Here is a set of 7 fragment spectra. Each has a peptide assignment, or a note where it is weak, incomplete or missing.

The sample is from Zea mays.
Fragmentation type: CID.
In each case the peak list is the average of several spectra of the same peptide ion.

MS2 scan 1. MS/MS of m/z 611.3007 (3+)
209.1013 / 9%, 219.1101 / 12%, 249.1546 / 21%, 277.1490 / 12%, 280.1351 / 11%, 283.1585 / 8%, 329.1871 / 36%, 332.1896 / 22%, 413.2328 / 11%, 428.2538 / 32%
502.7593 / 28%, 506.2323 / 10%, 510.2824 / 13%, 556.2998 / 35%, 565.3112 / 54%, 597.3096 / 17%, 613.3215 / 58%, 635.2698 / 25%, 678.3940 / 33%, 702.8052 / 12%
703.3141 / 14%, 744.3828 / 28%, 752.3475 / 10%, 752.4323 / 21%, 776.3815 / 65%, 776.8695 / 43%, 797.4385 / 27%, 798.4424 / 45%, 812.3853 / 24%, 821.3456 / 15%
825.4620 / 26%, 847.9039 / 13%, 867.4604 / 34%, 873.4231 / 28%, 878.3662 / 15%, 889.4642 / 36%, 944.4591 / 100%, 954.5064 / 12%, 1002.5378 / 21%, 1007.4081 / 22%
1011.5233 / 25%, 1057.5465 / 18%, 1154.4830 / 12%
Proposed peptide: HAAPEEWGEFLHVPGR
Chance of being right: 99%
Elemental formula: C84H118N24O23
Peak labels: 565.3112 = y5; 776.8695 = y13²⁺; 329.1871 = y3; 678.3940 = y6; 428.2538 = y4; 825.4620 = y7; 635.2698 = b6; 1011.5233 = y9; 812.3853 = y14²⁺; 1007.4081 = b9; 821.3456 = b7; 878.3662 = b8; 703.3141 = b12²⁺+i; 847.9039 = y15²⁺; 702.8052 = b12²⁺; 1154.4830 = b10; 954.5064 = y8; 413.2328 = y7²⁺; 280.1351 = b3; 506.2323 = b5; 752.3475 = b13²⁺; 209.1013 = b2; 283.1585 = y5²⁺

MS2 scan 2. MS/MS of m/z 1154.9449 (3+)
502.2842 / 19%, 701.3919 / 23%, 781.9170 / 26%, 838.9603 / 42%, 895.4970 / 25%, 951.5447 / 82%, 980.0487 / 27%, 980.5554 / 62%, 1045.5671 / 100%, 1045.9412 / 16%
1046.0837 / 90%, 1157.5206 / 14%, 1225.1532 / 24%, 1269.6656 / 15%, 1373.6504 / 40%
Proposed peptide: HRPIGIGVQGLADTFILLGMPFDSPEAQQLNK
Chance of being right: 60%
Peak labels: 1045.5671 = b20²⁺; 1046.0837 = b20²⁺+i; 951.5447 = b18²⁺; 980.5554 = b19²⁺+i; 1373.6504 = y12; 980.0487 = b19²⁺; 781.9170 = b15²⁺; 1225.1532 = b23²⁺; 701.3919 = y6; 502.2842 = y4

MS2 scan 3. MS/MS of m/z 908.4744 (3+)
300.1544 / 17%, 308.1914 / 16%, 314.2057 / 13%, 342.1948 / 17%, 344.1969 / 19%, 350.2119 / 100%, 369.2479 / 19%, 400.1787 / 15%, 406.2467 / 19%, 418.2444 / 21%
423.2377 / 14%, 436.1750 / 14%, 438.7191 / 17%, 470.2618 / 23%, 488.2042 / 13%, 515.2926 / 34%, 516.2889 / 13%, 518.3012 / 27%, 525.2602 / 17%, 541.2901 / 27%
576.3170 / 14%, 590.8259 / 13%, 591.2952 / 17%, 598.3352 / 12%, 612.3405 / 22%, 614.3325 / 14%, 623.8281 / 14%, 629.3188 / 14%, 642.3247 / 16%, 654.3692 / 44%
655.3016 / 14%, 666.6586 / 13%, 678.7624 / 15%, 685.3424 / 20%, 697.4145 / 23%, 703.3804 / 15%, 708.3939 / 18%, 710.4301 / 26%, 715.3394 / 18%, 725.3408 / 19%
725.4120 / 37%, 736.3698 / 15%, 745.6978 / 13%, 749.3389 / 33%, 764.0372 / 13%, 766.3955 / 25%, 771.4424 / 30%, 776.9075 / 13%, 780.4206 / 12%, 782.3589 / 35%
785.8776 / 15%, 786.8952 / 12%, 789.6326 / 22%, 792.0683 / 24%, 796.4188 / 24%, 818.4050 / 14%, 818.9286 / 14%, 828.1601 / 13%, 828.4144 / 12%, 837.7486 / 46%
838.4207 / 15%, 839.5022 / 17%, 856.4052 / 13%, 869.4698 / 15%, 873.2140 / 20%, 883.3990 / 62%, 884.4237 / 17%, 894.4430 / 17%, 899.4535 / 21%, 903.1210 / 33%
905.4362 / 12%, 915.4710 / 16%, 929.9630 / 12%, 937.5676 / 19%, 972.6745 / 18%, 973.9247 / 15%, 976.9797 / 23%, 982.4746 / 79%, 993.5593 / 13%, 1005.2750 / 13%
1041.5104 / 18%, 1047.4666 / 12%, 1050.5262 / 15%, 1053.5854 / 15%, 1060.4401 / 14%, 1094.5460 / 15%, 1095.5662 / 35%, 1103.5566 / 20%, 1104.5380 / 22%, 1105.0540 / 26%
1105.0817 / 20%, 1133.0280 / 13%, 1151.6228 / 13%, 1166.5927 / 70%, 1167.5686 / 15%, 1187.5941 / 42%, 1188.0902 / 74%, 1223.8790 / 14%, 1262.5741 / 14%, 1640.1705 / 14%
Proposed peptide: IVHPAPGVPEALIQEMFQHNPGVSR
Chance of being right: 99%
Elemental formula: C122H191N35O34S
Peak labels: 350.2119 = b3; 1188.0902 = y22²⁺+i; 837.7486 = y23³⁺; 654.3692 = b7-H2O; 1187.5941 = y22²⁺; 515.2926 = y5; 749.3389 = y7-NH3; 771.4424 = b8; 518.3012 = b5; 1105.0540 = b20²⁺; 766.3955 = y7; 792.0683 = y22³⁺; 976.9797 = y17²⁺; 418.2444 = y4; 1103.5566 = y20²⁺; 344.1969 = y3-NH3; 1041.5104 = y9; 715.3394 = y12²⁺; 894.4430 = y8; 438.7191 = y8-H2O²⁺; 308.1914 = b6²⁺; 915.4710 = b17²⁺; 703.3804 = b14-NH3²⁺; 1050.5262 = b11-H2O; 1094.5460 = y20-H2O²⁺; 629.3188 = y6; 516.2889 = y5+i; 828.4144 = y14²⁺

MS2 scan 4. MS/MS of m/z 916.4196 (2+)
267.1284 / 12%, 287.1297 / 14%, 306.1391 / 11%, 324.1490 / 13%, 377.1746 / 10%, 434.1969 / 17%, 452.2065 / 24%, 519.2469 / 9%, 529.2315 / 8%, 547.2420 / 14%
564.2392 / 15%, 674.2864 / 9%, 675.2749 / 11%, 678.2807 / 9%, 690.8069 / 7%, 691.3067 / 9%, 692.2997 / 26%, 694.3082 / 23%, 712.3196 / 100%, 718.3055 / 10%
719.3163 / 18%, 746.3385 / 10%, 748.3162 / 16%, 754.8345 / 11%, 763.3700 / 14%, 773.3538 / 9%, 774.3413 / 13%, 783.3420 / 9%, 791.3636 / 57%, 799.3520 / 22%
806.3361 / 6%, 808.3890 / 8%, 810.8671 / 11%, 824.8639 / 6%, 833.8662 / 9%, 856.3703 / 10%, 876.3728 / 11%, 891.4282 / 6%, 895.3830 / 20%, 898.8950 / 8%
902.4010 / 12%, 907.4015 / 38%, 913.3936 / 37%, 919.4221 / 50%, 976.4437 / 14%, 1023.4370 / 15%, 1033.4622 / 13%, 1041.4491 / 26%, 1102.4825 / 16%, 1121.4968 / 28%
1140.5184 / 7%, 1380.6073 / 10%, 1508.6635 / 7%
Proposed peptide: LFGMDQVQGGSPYGAGTF
Chance of being right: 99%
Elemental formula: C82H118N20O26S
Peak labels: 712.3196 = y7; 791.3636 = b7; 919.4221 = b8; 907.4015 = parent-H2O²⁺; 913.3936 = y10; 1041.4491 = y11; 692.2997 = b6; 452.2065 = y5; 694.3082 = y7-H2O; 799.3520 = y8; 895.3830 = y10-H2O; 434.1969 = y5-H2O; 1102.4825 = b11-H2O; 1023.4370 = y11-H2O; 564.2392 = b5; 547.2420 = int PYGAGT; 976.4437 = b9; 763.3700 = a7; 287.1297 = int GAGT; 1033.4622 = b10; 324.1490 = y3; 774.3413 = b7-NH3; 267.1284 = y2; 902.4010 = b8-NH3; 675.2749 = b6-NH3; 306.1391 = y3-H2O; 1380.6073 = b13; 377.1746 = y4-H2O; 856.3703 = y9; 773.3538 = b7-H2O; 674.2864 = b6-H2O; 1508.6635 = b15; 1140.5184 = y12; 891.4282 = a8

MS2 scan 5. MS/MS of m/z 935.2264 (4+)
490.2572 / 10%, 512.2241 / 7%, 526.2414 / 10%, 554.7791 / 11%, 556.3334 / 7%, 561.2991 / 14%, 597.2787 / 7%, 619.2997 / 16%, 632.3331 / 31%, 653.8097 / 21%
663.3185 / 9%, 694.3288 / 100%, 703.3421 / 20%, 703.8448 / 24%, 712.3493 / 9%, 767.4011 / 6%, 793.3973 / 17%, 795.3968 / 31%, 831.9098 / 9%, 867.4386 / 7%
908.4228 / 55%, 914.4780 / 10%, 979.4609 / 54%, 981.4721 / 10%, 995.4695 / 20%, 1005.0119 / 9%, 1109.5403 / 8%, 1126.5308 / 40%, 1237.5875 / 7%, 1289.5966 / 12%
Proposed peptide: LAAFSAAYAELESVLSGLNVLVETYFADVPAESYK
Chance of being right: 90%
Elemental formula: C173H261N37O55
Peak labels: 694.3288 = y6; 908.4228 = y8; 979.4609 = y9; 1126.5308 = y10; 632.3331 = b7; 795.3968 = b8; 995.4695 = b10; 793.3973 = y7; 561.2991 = b6; 1289.5966 = y11; 490.2572 = b5; 526.2414 = y4; 597.2787 = y5; 1237.5875 = b12; 767.4011 = a8

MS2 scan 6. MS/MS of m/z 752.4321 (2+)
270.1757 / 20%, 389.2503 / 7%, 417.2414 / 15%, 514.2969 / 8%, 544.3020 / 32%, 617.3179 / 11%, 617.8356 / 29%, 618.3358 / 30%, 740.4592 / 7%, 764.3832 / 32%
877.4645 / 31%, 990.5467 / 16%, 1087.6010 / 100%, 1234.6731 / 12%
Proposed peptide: GVIFPIIFEALER
Chance of being right: 99%
Elemental formula: C73H114N16O18
Peak labels: 1087.6010 = b10; 764.3832 = y6; 544.3020 = y9²⁺; 877.4645 = y7; 618.3358 = y10²⁺+i; 617.8356 = y10²⁺; 270.1757 = b3; 990.5467 = y8; 417.2414 = b4; 1234.6731 = y10; 617.3179 = y5; 514.2969 = b5; 389.2503 = a4; 740.4592 = b7

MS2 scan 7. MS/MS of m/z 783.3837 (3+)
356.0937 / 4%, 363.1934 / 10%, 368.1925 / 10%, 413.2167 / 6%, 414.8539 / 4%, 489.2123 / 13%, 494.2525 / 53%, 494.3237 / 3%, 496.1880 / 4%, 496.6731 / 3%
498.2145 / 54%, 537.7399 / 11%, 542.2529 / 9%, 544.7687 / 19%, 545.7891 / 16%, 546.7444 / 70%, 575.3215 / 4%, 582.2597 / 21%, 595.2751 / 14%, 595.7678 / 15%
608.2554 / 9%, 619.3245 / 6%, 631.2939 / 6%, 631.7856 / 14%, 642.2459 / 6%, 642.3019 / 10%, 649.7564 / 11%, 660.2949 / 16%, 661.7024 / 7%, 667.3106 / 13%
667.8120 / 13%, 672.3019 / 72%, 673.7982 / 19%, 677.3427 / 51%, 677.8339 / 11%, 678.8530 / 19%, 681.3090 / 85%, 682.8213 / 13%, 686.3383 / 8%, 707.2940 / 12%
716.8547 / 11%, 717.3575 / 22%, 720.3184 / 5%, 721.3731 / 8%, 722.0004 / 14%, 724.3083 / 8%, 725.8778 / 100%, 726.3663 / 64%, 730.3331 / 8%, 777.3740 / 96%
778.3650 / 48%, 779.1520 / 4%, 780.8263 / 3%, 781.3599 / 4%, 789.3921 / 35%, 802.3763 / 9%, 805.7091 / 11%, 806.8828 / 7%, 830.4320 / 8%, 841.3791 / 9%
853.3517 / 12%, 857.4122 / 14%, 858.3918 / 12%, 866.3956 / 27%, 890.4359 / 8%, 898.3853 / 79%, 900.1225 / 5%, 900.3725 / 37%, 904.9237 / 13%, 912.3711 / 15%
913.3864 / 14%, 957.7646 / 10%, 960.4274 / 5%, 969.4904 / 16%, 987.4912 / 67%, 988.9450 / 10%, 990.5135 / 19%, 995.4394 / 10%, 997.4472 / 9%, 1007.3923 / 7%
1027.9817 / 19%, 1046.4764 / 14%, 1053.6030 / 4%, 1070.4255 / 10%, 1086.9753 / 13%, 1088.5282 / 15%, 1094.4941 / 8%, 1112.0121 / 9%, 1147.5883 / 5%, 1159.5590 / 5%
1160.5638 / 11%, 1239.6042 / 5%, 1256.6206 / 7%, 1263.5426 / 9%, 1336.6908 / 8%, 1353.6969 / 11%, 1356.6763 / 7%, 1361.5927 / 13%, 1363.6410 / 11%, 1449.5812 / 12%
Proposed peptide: KEPGEGGDQPPPATPTATGVGGAEK
Chance of being right: 90%
Elemental formula: C99H158N28O38
Peak labels: 725.8778 = y16²⁺; 777.3740 = parent-H2O³⁺; 681.3090 = b14²⁺; 898.3853 = b9; 672.3019 = b14-H2O²⁺; 546.7444 = b11²⁺; 987.4912 = y11; 498.2145 = b10²⁺; 494.2525 = y11²⁺; 677.3427 = y15²⁺; 789.3921 = y9; 866.3956 = b18²⁺; 717.3575 = y16-NH3²⁺; 544.7687 = y12²⁺; 1027.9817 = b23-H2O²⁺; 969.4904 = y11-H2O; 1088.5282 = y12; 595.7678 = b12²⁺+i; 595.2751 = b12²⁺; 857.4122 = b18-H2O²⁺; 1361.5927 = b14; 489.2123 = b10-H2O²⁺; 537.7399 = b11-H2O²⁺; 716.8547 = y16-H2O²⁺; 677.8339 = y15²⁺+i; 1353.6969 = y15; 988.9450 = y22-NH3²⁺; 995.4394 = b10; 363.1934 = int PPPA; 997.4472 = y22²⁺; 890.4359 = y10; 1336.6908 = y15-NH3; 1256.6206 = y14; 806.8828 = b17-H2O²⁺; 1239.6042 = y14-NH3; 960.4274 = y21-NH3²⁺; 1159.5590 = y13; 781.3599 = y17-NH3²⁺